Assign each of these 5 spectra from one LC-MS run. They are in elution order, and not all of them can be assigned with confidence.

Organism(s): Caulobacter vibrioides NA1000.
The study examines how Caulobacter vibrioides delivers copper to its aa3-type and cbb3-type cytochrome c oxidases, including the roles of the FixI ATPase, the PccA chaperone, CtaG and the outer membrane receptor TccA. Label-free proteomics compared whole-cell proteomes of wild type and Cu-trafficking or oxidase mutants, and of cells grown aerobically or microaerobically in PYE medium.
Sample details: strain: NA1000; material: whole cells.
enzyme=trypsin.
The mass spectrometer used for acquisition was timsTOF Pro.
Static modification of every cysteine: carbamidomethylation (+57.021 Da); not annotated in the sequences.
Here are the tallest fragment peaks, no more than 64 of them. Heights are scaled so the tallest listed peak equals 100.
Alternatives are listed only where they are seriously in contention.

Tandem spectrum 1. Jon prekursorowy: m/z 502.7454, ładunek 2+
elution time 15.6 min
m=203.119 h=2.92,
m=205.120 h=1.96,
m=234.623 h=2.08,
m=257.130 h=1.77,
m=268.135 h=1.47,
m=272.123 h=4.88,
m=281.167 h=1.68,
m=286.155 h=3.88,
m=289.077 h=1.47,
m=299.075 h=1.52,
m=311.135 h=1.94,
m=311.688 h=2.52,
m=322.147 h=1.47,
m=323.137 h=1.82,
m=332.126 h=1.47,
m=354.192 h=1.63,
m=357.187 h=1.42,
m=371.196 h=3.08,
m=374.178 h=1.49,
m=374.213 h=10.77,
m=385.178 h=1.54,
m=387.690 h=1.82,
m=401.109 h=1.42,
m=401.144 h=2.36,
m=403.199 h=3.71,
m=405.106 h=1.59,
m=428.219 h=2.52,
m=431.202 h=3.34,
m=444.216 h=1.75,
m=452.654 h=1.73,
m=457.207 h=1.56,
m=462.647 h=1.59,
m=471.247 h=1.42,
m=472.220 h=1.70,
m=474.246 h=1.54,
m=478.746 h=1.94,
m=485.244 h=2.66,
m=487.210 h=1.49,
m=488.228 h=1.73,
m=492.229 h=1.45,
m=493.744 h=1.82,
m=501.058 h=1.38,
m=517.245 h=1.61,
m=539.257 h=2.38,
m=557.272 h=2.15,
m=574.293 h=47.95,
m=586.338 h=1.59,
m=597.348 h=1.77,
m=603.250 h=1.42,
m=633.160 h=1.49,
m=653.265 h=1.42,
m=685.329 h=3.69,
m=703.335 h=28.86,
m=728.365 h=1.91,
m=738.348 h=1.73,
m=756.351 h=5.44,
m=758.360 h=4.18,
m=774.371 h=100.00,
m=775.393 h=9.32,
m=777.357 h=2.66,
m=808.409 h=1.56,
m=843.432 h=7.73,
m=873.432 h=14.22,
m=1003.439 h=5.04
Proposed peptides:
1. MVAEAEAQR (near certain)
Formula: C40H69N13O15S; Calculated mass: 1003.4757 Da; Mass error: +0.6 ppm
Identified fragments:
m=203.119 h=2.92 [a2],
m=205.120 h=1.96 [n/a],
m=234.623 h=2.08 [n/a],
m=257.130 h=1.77 [n/a],
m=268.135 h=1.47 [n/a],
m=272.123 h=4.88 [internal-AEA],
m=281.167 h=1.68 [n/a],
m=286.155 h=3.88 [n/a],
m=289.077 h=1.47 [n/a],
m=299.075 h=1.52 [n/a],
m=311.135 h=1.94 [n/a],
m=311.688 h=2.52 [n/a],
m=322.147 h=1.47 [n/a],
m=323.137 h=1.82 [n/a],
m=332.126 h=1.47 [n/a],
m=354.192 h=1.63 [n/a],
m=357.187 h=1.42 [y3-NH3],
m=371.196 h=3.08 [n/a],
m=374.178 h=1.49 [n/a],
m=374.213 h=10.77 [y3],
m=385.178 h=1.54 [n/a],
m=387.690 h=1.82 [y7(2+)],
m=401.109 h=1.42 [n/a],
m=401.144 h=2.36 [n/a],
m=403.199 h=3.71 [n/a],
m=405.106 h=1.59 [n/a],
m=428.219 h=2.52 [y8-H2O(2+)],
m=431.202 h=3.34 [n/a],
m=444.216 h=1.75 [n/a],
m=452.654 h=1.73 [n/a],
m=457.207 h=1.56 [n/a],
m=462.647 h=1.59 [n/a],
m=471.247 h=1.42 [n/a],
m=472.220 h=1.70 [n/a],
m=474.246 h=1.54 [n/a],
m=478.746 h=1.94 [n/a],
m=485.244 h=2.66 [y4-H2O],
m=487.210 h=1.49 [n/a],
m=488.228 h=1.73 [n/a],
m=492.229 h=1.45 [n/a],
m=493.744 h=1.82 [n/a],
m=501.058 h=1.38 [n/a],
m=517.245 h=1.61 [n/a],
m=539.257 h=2.38 [n/a],
m=557.272 h=2.15 [y5-NH3],
m=574.293 h=47.95 [y5],
m=586.338 h=1.59 [n/a],
m=597.348 h=1.77 [n/a],
m=603.250 h=1.42 [n/a],
m=633.160 h=1.49 [n/a],
m=653.265 h=1.42 [n/a],
m=685.329 h=3.69 [y6-H2O],
m=703.335 h=28.86 [y6],
m=728.365 h=1.91 [n/a],
m=738.348 h=1.73 [n/a],
m=756.351 h=5.44 [n/a],
m=758.360 h=4.18 [n/a],
m=774.371 h=100.00 [y7],
m=775.393 h=9.32 [n/a],
m=777.357 h=2.66 [n/a],
m=808.409 h=1.56 [n/a],
m=843.432 h=7.73 [n/a],
m=873.432 h=14.22 [y8],
m=1003.439 h=5.04 [n/a]

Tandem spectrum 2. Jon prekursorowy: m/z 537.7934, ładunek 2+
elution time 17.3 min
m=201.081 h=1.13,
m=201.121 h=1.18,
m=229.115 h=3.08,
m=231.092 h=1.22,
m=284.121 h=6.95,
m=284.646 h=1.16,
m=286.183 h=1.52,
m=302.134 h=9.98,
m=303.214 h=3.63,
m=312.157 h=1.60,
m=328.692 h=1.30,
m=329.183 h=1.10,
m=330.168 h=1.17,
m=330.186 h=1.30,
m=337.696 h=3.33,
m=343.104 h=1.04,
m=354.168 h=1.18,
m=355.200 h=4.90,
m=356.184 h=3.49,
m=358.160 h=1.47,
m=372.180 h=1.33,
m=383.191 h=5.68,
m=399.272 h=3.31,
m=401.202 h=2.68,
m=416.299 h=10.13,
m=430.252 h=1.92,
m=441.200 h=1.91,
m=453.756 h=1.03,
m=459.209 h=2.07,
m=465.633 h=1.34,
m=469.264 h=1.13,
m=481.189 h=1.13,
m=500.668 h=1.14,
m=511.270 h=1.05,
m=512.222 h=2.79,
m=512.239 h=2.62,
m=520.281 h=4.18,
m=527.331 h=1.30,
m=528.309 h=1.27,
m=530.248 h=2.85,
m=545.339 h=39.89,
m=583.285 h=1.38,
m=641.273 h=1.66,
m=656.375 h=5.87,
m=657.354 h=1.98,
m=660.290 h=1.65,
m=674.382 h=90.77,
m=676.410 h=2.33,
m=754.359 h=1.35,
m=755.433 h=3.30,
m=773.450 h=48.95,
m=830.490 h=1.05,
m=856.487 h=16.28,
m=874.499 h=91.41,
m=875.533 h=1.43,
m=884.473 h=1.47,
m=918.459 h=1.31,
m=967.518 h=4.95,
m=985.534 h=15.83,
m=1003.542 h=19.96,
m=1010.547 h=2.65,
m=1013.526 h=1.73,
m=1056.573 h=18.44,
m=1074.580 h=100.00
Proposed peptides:
1. AETVEELKR (near certain)
Formula: C45H79N13O17; Calculated mass: 1073.5717 Da; Mass error: +0.5 ppm
Identified fragments:
m=201.081 h=1.13 [n/a],
m=201.121 h=1.18 [internal-TV],
m=229.115 h=3.08 [n/a],
m=231.092 h=1.22 [n/a],
m=284.121 h=6.95 [b3-H2O],
m=284.646 h=1.16 [n/a],
m=286.183 h=1.52 [y2-NH3],
m=302.134 h=9.98 [b3],
m=303.214 h=3.63 [y2],
m=312.157 h=1.60 [internal-ETV-H2O],
m=328.692 h=1.30 [y5-H2O(2+)],
m=329.183 h=1.10 [y5-NH3(2+)],
m=330.168 h=1.17 [internal-ETV],
m=330.186 h=1.30 [n/a],
m=337.696 h=3.33 [y5(2+)],
m=343.104 h=1.04 [n/a],
m=354.168 h=1.18 [n/a],
m=355.200 h=4.90 [n/a],
m=356.184 h=3.49 [n/a],
m=358.160 h=1.47 [internal-VEE],
m=372.180 h=1.33 [n/a],
m=383.191 h=5.68 [b4-H2O],
m=399.272 h=3.31 [y3-NH3],
m=401.202 h=2.68 [b4],
m=416.299 h=10.13 [y3],
m=430.252 h=1.92 [n/a],
m=441.200 h=1.91 [n/a],
m=453.756 h=1.03 [n/a],
m=459.209 h=2.07 [internal-ETVE],
m=465.633 h=1.34 [n/a],
m=469.264 h=1.13 [n/a],
m=481.189 h=1.13 [n/a],
m=500.668 h=1.14 [n/a],
m=511.270 h=1.05 [n/a],
m=512.222 h=2.79 [n/a],
m=512.239 h=2.62 [b5-H2O],
m=520.281 h=4.18 [n/a],
m=527.331 h=1.30 [y4-H2O],
m=528.309 h=1.27 [y4-NH3],
m=530.248 h=2.85 [b5],
m=545.339 h=39.89 [y4],
m=583.285 h=1.38 [n/a],
m=641.273 h=1.66 [b6-H2O],
m=656.375 h=5.87 [y5-H2O],
m=657.354 h=1.98 [y5-NH3],
m=660.290 h=1.65 [n/a],
m=674.382 h=90.77 [y5],
m=676.410 h=2.33 [n/a],
m=754.359 h=1.35 [b7-H2O],
m=755.433 h=3.30 [y6-H2O],
m=773.450 h=48.95 [y6],
m=830.490 h=1.05 [n/a],
m=856.487 h=16.28 [y7-H2O],
m=874.499 h=91.41 [y7],
m=875.533 h=1.43 [n/a],
m=884.473 h=1.47 [n/a],
m=918.459 h=1.31 [n/a],
m=967.518 h=4.95 [n/a],
m=985.534 h=15.83 [y8-H2O],
m=1003.542 h=19.96 [y8],
m=1010.547 h=2.65 [n/a],
m=1013.526 h=1.73 [n/a],
m=1056.573 h=18.44 [n/a],
m=1074.580 h=100.00 [p]

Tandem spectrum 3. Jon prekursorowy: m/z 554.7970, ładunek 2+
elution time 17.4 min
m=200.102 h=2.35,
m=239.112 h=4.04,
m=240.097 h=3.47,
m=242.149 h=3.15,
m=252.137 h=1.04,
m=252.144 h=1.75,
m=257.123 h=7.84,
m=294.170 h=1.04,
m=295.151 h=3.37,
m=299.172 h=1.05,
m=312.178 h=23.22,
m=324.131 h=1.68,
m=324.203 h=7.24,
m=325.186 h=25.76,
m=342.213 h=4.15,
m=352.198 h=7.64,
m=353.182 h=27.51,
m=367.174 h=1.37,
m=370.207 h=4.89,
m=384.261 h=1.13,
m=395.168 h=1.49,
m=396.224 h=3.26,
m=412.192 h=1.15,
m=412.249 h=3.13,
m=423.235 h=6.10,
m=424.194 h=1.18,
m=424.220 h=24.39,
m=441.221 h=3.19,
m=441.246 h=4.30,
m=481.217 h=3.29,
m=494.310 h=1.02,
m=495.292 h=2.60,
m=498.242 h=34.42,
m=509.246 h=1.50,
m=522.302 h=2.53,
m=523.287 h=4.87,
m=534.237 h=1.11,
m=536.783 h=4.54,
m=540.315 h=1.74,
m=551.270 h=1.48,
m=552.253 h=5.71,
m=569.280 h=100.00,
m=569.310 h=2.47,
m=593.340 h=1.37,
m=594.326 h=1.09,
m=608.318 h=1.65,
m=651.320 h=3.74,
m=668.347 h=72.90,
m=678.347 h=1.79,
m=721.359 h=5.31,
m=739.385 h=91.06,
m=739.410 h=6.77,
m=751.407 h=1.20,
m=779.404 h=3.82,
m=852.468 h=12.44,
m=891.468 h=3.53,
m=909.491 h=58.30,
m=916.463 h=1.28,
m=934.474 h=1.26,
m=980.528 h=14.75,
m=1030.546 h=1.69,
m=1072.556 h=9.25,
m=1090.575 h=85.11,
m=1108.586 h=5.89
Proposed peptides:
1. QAGLAVAGEHR (near certain)
Formula: C46H77N17O15; Calculated mass: 1107.5785 Da; Mass error: +0.8 ppm
Identified fragments:
m=200.102 h=2.35 [b2],
m=239.112 h=4.04 [b3-H2O],
m=240.097 h=3.47 [b3-NH3],
m=242.149 h=3.15 [internal-AGL],
m=252.137 h=1.04 [n/a],
m=252.144 h=1.75 [n/a],
m=257.123 h=7.84 [b3],
m=294.170 h=1.04 [n/a],
m=295.151 h=3.37 [y2-NH3],
m=299.172 h=1.05 [internal-AVAG],
m=312.178 h=23.22 [y2],
m=324.131 h=1.68 [internal-GEH],
m=324.203 h=7.24 [n/a],
m=325.186 h=25.76 [n/a],
m=342.213 h=4.15 [a4],
m=352.198 h=7.64 [b4-H2O],
m=353.182 h=27.51 [b4-NH3],
m=367.174 h=1.37 [n/a],
m=370.207 h=4.89 [b4],
m=384.261 h=1.13 [n/a],
m=395.168 h=1.49 [internal-AGEH],
m=396.224 h=3.26 [n/a],
m=412.192 h=1.15 [n/a],
m=412.249 h=3.13 [n/a],
m=423.235 h=6.10 [b5-H2O],
m=424.194 h=1.18 [y3-NH3],
m=424.220 h=24.39 [b5-NH3],
m=441.221 h=3.19 [y3],
m=441.246 h=4.30 [b5],
m=481.217 h=3.29 [y4-NH3],
m=494.310 h=1.02 [n/a],
m=495.292 h=2.60 [n/a],
m=498.242 h=34.42 [y4],
m=509.246 h=1.50 [n/a],
m=522.302 h=2.53 [b6-H2O],
m=523.287 h=4.87 [b6-NH3],
m=534.237 h=1.11 [n/a],
m=536.783 h=4.54 [n/a],
m=540.315 h=1.74 [b6],
m=551.270 h=1.48 [y5-H2O],
m=552.253 h=5.71 [y5-NH3],
m=569.280 h=100.00 [y5],
m=569.310 h=2.47 [n/a],
m=593.340 h=1.37 [b7-H2O],
m=594.326 h=1.09 [b7-NH3],
m=608.318 h=1.65 [n/a],
m=651.320 h=3.74 [y6-NH3],
m=668.347 h=72.90 [y6],
m=678.347 h=1.79 [n/a],
m=721.359 h=5.31 [n/a],
m=739.385 h=91.06 [y7],
m=739.410 h=6.77 [n/a],
m=751.407 h=1.20 [n/a],
m=779.404 h=3.82 [b9-H2O],
m=852.468 h=12.44 [y8],
m=891.468 h=3.53 [n/a],
m=909.491 h=58.30 [y9],
m=916.463 h=1.28 [b10-H2O],
m=934.474 h=1.26 [b10],
m=980.528 h=14.75 [y10],
m=1030.546 h=1.69 [n/a],
m=1072.556 h=9.25 [n/a],
m=1090.575 h=85.11 [n/a],
m=1108.586 h=5.89 [p]

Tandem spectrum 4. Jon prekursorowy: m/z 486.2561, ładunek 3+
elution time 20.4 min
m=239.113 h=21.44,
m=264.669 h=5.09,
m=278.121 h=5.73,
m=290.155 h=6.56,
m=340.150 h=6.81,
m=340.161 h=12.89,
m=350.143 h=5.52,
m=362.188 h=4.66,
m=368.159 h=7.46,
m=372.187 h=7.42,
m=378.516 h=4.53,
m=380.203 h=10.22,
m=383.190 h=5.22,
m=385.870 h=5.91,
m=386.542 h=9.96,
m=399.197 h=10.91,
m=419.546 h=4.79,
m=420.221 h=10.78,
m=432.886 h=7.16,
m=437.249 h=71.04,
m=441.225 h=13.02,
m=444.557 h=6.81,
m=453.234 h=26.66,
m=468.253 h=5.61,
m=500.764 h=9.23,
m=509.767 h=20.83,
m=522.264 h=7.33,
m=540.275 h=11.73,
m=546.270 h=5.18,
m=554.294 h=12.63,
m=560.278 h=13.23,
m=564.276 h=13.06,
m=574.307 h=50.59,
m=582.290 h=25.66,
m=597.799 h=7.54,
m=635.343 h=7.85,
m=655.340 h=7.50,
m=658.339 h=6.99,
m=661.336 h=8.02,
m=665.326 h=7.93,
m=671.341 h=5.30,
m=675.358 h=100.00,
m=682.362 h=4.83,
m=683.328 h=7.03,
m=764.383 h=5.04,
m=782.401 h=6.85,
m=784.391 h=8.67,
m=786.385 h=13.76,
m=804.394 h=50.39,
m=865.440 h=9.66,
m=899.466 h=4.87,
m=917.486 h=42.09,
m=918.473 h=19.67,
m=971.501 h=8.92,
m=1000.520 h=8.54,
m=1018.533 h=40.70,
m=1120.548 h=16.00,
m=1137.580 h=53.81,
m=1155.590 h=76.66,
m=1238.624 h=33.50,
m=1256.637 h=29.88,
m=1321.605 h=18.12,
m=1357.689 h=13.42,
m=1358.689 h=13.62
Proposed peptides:
1. AYNLVGGETLTYR (likely)
Identified fragments:
m=239.113 h=21.44 [n/a],
m=264.669 h=5.09 [n/a],
m=278.121 h=5.73 [n/a],
m=290.155 h=6.56 [n/a],
m=340.150 h=6.81 [n/a],
m=340.161 h=12.89 [n/a],
m=350.143 h=5.52 [n/a],
m=362.188 h=4.66 [n/a],
m=368.159 h=7.46 [n/a],
m=372.187 h=7.42 [n/a],
m=378.516 h=4.53 [n/a],
m=380.203 h=10.22 [n/a],
m=383.190 h=5.22 [y6-NH3(2+)],
m=385.870 h=5.91 [n/a],
m=386.542 h=9.96 [n/a],
m=399.197 h=10.91 [n/a],
m=419.546 h=4.79 [n/a],
m=420.221 h=10.78 [y7(2+)],
m=432.886 h=7.16 [n/a],
m=437.249 h=71.04 [n/a],
m=441.225 h=13.02 [n/a],
m=444.557 h=6.81 [n/a],
m=453.234 h=26.66 [n/a],
m=468.253 h=5.61 [n/a],
m=500.764 h=9.23 [n/a],
m=509.767 h=20.83 [n/a],
m=522.264 h=7.33 [n/a],
m=540.275 h=11.73 [n/a],
m=546.270 h=5.18 [n/a],
m=554.294 h=12.63 [n/a],
m=560.278 h=13.23 [n/a],
m=564.276 h=13.06 [n/a],
m=574.307 h=50.59 [n/a],
m=582.290 h=25.66 [n/a],
m=597.799 h=7.54 [n/a],
m=635.343 h=7.85 [y5-H2O],
m=655.340 h=7.50 [n/a],
m=658.339 h=6.99 [b7-NH3],
m=661.336 h=8.02 [n/a],
m=665.326 h=7.93 [n/a],
m=671.341 h=5.30 [n/a],
m=675.358 h=100.00 [b7],
m=682.362 h=4.83 [n/a],
m=683.328 h=7.03 [n/a],
m=764.383 h=5.04 [y6-H2O],
m=782.401 h=6.85 [y6],
m=784.391 h=8.67 [n/a],
m=786.385 h=13.76 [b8-H2O],
m=804.394 h=50.39 [b8],
m=865.440 h=9.66 [n/a],
m=899.466 h=4.87 [n/a],
m=917.486 h=42.09 [n/a],
m=918.473 h=19.67 [n/a],
m=971.501 h=8.92 [n/a],
m=1000.520 h=8.54 [b10-H2O],
m=1018.533 h=40.70 [b10],
m=1120.548 h=16.00 [n/a],
m=1137.580 h=53.81 [n/a],
m=1155.590 h=76.66 [n/a],
m=1238.624 h=33.50 [n/a],
m=1256.637 h=29.88 [n/a],
m=1321.605 h=18.12 [n/a],
m=1357.689 h=13.42 [n/a],
m=1358.689 h=13.62 [n/a]

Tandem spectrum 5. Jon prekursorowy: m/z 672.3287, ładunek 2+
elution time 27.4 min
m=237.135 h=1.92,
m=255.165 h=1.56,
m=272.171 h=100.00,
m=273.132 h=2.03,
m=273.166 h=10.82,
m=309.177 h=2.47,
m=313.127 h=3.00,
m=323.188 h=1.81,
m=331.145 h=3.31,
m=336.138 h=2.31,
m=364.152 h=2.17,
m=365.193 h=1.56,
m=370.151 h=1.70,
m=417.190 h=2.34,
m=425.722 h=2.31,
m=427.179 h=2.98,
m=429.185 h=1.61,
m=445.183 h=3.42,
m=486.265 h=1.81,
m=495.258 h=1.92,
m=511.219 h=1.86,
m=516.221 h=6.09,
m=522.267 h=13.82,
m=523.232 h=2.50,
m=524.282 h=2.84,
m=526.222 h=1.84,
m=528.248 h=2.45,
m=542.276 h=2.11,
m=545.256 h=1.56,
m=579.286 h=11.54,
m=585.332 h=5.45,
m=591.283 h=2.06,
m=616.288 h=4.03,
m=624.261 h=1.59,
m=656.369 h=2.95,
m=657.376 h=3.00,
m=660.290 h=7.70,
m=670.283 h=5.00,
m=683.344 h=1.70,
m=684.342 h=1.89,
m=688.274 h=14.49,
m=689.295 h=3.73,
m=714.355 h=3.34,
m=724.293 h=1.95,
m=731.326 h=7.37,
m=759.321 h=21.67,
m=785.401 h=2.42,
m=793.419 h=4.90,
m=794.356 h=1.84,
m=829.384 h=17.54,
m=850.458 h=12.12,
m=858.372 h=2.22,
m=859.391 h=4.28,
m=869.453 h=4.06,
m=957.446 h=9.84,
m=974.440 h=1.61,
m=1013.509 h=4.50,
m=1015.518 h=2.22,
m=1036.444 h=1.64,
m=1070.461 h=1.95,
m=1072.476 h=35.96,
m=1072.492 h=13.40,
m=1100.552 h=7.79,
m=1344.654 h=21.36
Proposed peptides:
1. GWSYGHAVVDPR (near certain)
Formula: C61H86N18O17; Calculated mass: 1342.6418 Da; Mass error: +0.8 ppm
Identified fragments:
m=237.135 h=1.92 [n/a],
m=255.165 h=1.56 [n/a],
m=272.171 h=100.00 [y2],
m=273.132 h=2.03 [n/a],
m=273.166 h=10.82 [n/a],
m=309.177 h=2.47 [n/a],
m=313.127 h=3.00 [b3-H2O],
m=323.188 h=1.81 [n/a],
m=331.145 h=3.31 [b3],
m=336.138 h=2.31 [n/a],
m=364.152 h=2.17 [n/a],
m=365.193 h=1.56 [internal-GHAV],
m=370.151 h=1.70 [n/a],
m=417.190 h=2.34 [n/a],
m=425.722 h=2.31 [y8(2+)],
m=427.179 h=2.98 [n/a],
m=429.185 h=1.61 [internal-YGHA],
m=445.183 h=3.42 [internal-SYGH],
m=486.265 h=1.81 [y4],
m=495.258 h=1.92 [n/a],
m=511.219 h=1.86 [n/a],
m=516.221 h=6.09 [n/a],
m=522.267 h=13.82 [n/a],
m=523.232 h=2.50 [n/a],
m=524.282 h=2.84 [n/a],
m=526.222 h=1.84 [n/a],
m=528.248 h=2.45 [n/a],
m=542.276 h=2.11 [n/a],
m=545.256 h=1.56 [n/a],
m=579.286 h=11.54 [n/a],
m=585.332 h=5.45 [y5],
m=591.283 h=2.06 [n/a],
m=616.288 h=4.03 [n/a],
m=624.261 h=1.59 [n/a],
m=656.369 h=2.95 [y6],
m=657.376 h=3.00 [n/a],
m=660.290 h=7.70 [a6],
m=670.283 h=5.00 [b6-H2O],
m=683.344 h=1.70 [n/a],
m=684.342 h=1.89 [n/a],
m=688.274 h=14.49 [b6],
m=689.295 h=3.73 [n/a],
m=714.355 h=3.34 [n/a],
m=724.293 h=1.95 [n/a],
m=731.326 h=7.37 [a7],
m=759.321 h=21.67 [b7],
m=785.401 h=2.42 [n/a],
m=793.419 h=4.90 [y7],
m=794.356 h=1.84 [n/a],
m=829.384 h=17.54 [n/a],
m=850.458 h=12.12 [y8],
m=858.372 h=2.22 [n/a],
m=859.391 h=4.28 [n/a],
m=869.453 h=4.06 [n/a],
m=957.446 h=9.84 [b9],
m=974.440 h=1.61 [n/a],
m=1013.509 h=4.50 [y9],
m=1015.518 h=2.22 [n/a],
m=1036.444 h=1.64 [n/a],
m=1070.461 h=1.95 [n/a],
m=1072.476 h=35.96 [n/a],
m=1072.492 h=13.40 [b10],
m=1100.552 h=7.79 [y10],
m=1344.654 h=21.36 [n/a]